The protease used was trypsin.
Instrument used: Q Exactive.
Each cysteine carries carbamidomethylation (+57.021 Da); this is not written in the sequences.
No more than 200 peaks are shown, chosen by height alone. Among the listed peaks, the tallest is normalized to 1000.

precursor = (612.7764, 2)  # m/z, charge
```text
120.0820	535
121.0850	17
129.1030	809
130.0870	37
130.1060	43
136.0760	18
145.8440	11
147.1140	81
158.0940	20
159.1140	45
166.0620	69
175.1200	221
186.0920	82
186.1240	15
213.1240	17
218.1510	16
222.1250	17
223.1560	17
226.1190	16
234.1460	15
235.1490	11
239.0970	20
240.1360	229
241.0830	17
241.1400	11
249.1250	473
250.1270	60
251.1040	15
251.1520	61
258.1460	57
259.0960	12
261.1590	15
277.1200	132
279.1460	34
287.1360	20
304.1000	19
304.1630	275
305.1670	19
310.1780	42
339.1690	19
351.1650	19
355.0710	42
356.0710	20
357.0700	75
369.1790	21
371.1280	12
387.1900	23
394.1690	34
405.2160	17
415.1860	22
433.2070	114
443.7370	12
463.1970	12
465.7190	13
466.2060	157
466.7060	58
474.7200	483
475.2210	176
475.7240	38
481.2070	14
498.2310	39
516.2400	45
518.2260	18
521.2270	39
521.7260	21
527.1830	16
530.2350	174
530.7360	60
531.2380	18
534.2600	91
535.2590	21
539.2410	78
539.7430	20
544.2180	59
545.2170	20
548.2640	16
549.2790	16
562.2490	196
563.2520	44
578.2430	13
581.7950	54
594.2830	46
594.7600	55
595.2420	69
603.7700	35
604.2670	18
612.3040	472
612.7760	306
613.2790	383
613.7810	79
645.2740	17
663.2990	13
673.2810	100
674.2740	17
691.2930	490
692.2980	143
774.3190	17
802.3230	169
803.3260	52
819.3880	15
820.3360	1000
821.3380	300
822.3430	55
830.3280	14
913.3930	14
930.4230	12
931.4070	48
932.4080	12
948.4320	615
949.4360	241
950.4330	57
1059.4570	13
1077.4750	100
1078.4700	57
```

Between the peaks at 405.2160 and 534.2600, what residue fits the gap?
The observed gap, 129.0440, agrees with the residue mass of glutamate (E), 129.0426.

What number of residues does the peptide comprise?
The peptide has 9 residues.

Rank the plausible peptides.
1) FEKEEEEER (0.99)

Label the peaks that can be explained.
* 175.1200 = y1
* 304.1630 = y2
* 433.2070 = y3
* 562.2490 = y4
* 691.2930 = y5
* 820.3360 = y6
* 948.4320 = y7
* 474.7200 = y7 2+
* 1077.4750 = y8
* 539.2410 = y8 2+
* 277.1200 = b2
* 405.2160 = b3
* 534.2600 = b4
* 663.2990 = b5
* 158.0940 = y1-NH3
* 287.1360 = y2-NH3
* 673.2810 = y5-H2O
* 802.3230 = y6-H2O
* 930.4230 = y7-H2O
* 931.4070 = y7-NH3
* 465.7190 = y7-H2O 2+
* 466.2060 = y7-NH3 2+
* 1059.4570 = y8-H2O
* 530.2350 = y8-H2O 2+
* 249.1250 = a2
* 603.7700 = parent-H2O 2+
* 612.7760 = parent 2+
* 240.1360 = int(EK-H2O)
* 241.0830 = int(EE-H2O)
* 258.1460 = int(EK)
* 259.0960 = int(EE)
* 369.1790 = int(EKE-H2O)
* 387.1900 = int(EKE)
* 120.0820 = immonium F
* 121.0850 = immonium F M+1
* 241.1400 = int(EK-H2O) M+1
* 250.1270 = a2 M+1
* 305.1670 = y2 M+1
* 466.7060 = y7-NH3 2+ M+1
* 475.2210 = y7 2+ M+1
* 475.7240 = y7 2+ M+2
* 530.7360 = y8-H2O 2+ M+1
* 531.2380 = y8-H2O 2+ M+2
* 535.2590 = b4 M+1
* 539.7430 = y8 2+ M+1
* 563.2520 = y4 M+1
* 604.2670 = parent-H2O 2+ M+1
* 613.2790 = parent 2+ M+1
* 613.7810 = parent 2+ M+2
* 692.2980 = y5 M+1
* 803.3260 = y6-H2O M+1
* 821.3380 = y6 M+1
* 822.3430 = y6 M+2
* 932.4080 = y7-NH3 M+1
* 949.4360 = y7 M+1
* 950.4330 = y7 M+2
* 1078.4700 = y8 M+1

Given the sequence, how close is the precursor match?
Theoretical m/z = 612.7726, thus error = +6.2 ppm.